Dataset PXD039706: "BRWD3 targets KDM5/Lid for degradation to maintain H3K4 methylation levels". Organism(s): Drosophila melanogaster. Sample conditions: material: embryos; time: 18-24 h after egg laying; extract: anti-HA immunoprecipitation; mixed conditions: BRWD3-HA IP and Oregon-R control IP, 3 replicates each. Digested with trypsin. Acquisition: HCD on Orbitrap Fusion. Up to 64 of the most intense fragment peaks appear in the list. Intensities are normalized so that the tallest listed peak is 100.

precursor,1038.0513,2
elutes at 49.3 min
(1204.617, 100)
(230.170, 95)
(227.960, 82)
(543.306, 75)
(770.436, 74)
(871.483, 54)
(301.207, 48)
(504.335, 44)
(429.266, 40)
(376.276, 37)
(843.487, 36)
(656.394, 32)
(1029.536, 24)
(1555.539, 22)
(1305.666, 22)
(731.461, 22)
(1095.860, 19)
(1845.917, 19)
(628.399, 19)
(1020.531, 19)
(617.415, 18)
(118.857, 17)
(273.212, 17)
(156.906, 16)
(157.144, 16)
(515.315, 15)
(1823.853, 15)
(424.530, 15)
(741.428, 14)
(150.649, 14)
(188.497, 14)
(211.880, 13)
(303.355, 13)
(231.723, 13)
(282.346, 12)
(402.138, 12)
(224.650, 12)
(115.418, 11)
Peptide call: [TMT6plex]-AQNINTPSC[Carbamidomethyl]ENLQK[TMT6plex] 99%
Modifications: a TMT 6/10/11-plex tag on the N-terminus, carbamidomethylation on C9 and a TMT 6/10/11-plex tag on K14; Elemental formula: C81[13C]8H149N23[15N]2O29S; Calculated monoisotopic mass: 2074.0883 Da; Precursor error: -0.1 ppm; Matched intensity: 69%; Backbone bonds with an ion: 11 of 13; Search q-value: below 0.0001; Source protein: RH07106p (Dmel\CG3061, Q9VFP0); Precursor neutral mass: 2074.088 Da
Fragment ions: {"376.276": "y1", "504.335": "y2", "617.415": "y3", "731.461": "y4", "1020.531": "y6", "1204.617": "y8", "1305.666": "y9", "301.207": "b1", "429.266": "b2", "543.306": "b3", "656.394": "b4", "770.436": "b5", "871.483": "b6", "273.212": "a1", "515.315": "a3", "628.399": "a4", "843.487": "a6", "1029.536": "precursor-NH3²⁺", "230.170": "cleaved tag"}